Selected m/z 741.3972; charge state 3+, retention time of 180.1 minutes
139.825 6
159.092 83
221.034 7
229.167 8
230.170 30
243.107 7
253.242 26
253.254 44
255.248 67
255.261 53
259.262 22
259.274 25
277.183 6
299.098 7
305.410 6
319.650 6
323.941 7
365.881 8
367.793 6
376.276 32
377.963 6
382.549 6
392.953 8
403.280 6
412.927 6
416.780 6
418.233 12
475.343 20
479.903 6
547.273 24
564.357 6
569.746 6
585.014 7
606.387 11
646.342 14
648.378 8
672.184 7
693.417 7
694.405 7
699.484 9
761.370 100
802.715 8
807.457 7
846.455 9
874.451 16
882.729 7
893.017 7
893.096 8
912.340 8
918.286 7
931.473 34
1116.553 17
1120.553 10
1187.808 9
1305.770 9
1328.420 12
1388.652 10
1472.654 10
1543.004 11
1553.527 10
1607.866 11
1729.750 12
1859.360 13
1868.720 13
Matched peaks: 376.28 -> y1 +K(tmt), 475.34 -> y2 +V, 606.39 -> y3 +M, 693.42 -> y4 +S, 807.46 -> y5 +N, 418.23 -> b2 +(tmt)-GM, 547.27 -> b3 +E, 646.34 -> b4 +V, 761.37 -> b5 +D, 874.45 -> b6 +L, 931.47 -> b7 +G, 1116.55 -> b9 +AN, 846.46 -> a6, 243.11 -> int(GAN), 159.09 -> Imm-W, 230.17 -> intact tag
Proposed peptide: (tmt)-GMEVDLGANWLNSMVK(tmt)
Conf.: confident
Elemental formula: C92[13C]8H162N22[15N]2O28S2
Theoretical neutral mass: 2221.1641 Da
Precursor mass error: +2.6 ppm
Bond coverage: 12 of 15
Neutral mass: 2221.170 Da
Order not shown by the fragments: G1-M2, A8-N9, W10-L11

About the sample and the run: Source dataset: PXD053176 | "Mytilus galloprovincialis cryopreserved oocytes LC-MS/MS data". The sample derives from Mytilus galloprovincialis. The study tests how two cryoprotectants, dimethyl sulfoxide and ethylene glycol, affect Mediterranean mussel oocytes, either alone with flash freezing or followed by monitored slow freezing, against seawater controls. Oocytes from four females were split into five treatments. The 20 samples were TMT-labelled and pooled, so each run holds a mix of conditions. Sample conditions: material: oocytes; multiplexed conditions: seawater control, DMSO 1.5 M, ethylene glycol 1.5 M, each cryoprotectant with flash freezing or monitored slow freezing; fraction: 7. enzyme=trypsin. The mass spectrometer used for acquisition was LTQ Orbitrap Elite.